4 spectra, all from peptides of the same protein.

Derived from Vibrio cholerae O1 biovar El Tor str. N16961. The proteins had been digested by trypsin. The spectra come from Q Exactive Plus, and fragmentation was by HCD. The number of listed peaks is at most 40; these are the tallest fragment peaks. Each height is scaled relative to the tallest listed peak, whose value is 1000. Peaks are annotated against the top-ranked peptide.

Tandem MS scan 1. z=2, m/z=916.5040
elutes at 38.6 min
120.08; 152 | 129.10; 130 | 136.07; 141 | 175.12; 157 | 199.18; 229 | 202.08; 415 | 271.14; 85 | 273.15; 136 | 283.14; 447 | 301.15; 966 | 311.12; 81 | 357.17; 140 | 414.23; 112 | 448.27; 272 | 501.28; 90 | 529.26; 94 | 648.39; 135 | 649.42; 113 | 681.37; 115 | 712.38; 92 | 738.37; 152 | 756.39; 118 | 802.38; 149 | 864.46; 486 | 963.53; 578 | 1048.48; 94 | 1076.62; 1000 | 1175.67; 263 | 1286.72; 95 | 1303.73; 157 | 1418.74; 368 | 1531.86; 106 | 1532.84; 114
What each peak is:
mz,ion
129.10,y1-18
202.08,b2
273.15,a3
283.14,b3-18
301.15,b3
357.17,int(LDQ)
414.23,b4
448.27,y4
529.26,b5
648.39,y6
738.37,b7-18
756.39,b7
864.46,y8
963.53,y9
1076.62,y10
1286.72,y12-17
1303.73,y12
1531.86,y14
Top candidate: NSVLDQVIVTDSITLSK - 0.99

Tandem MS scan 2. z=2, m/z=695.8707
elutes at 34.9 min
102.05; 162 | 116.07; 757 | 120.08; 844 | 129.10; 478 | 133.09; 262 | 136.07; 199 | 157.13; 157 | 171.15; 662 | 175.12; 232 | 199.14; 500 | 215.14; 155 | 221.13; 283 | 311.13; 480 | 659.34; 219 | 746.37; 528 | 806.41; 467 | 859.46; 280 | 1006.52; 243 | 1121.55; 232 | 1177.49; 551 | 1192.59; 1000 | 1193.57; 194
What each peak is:
mz,ion
120.08,imm F
171.15,a2
175.12,y1
199.14,b2
659.34,y6
746.37,y7
859.46,y8
1006.52,y9
1121.55,y10
1192.59,y11
Top candidate: VVADFLSNVGVDR - 0.99

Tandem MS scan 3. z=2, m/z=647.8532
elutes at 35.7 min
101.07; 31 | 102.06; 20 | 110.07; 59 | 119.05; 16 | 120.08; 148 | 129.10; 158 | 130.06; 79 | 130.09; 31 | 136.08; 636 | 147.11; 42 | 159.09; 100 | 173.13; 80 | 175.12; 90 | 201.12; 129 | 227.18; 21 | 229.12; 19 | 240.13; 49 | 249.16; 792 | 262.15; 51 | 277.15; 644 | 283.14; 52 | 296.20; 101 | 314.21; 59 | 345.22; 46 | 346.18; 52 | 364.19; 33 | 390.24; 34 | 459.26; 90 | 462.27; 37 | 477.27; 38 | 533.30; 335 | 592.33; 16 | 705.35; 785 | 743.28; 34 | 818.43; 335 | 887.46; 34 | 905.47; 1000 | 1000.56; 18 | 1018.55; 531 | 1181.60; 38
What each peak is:
mz,ion
136.08,imm Y
173.13,int(IS-28)
175.12,y1
201.12,int(IS)
249.16,a2
262.15,y2
277.15,b2
296.20,int(ISL-18)
314.21,int(ISL)
346.18,int(YIS-18)
364.19,int(YIS)
390.24,b3
459.26,b4-18
462.27,y4
477.27,b4
533.30,y5
705.35,y7
818.43,y8
887.46,y9-18
905.47,y9
1018.55,y10
Top candidate: LYISLGDATVSR - 0.99

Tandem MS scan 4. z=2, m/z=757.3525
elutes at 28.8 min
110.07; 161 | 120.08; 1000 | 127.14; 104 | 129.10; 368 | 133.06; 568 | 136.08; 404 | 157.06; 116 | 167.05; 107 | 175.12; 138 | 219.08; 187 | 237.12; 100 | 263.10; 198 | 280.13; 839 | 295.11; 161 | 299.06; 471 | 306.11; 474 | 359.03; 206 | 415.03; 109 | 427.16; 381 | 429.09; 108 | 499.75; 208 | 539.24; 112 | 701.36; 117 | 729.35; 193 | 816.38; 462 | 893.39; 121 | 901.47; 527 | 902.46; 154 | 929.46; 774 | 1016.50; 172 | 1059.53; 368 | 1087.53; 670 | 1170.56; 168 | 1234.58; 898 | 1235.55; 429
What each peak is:
mz,ion
120.08,imm F
133.06,y1
219.08,int(AM[+15.9949])
263.10,y2-17
280.13,y2
295.11,int(M[+15.9949]F)
306.11,int(SAM[+15.9949])
427.16,y3
499.75,b9-18^2+
729.35,b6
816.38,b7
901.47,a8
929.46,b8
1016.50,b9
1087.53,b10
1234.58,b11
Top candidate: RISNEESISAM[+15.9949]FN - 0.99

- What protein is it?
  Ribose-phosphate pyrophosphokinase (prs, Q9KQ22).

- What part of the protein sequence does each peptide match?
  LYISLGDATVSR (23-34), VVADFLSNVGVDR (112-124), NSVLDQVIVTDSITLSK (263-279), RISNEESISAMFN (302-314).

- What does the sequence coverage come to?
  They cover 18% of the protein, 55 of its 314 residues.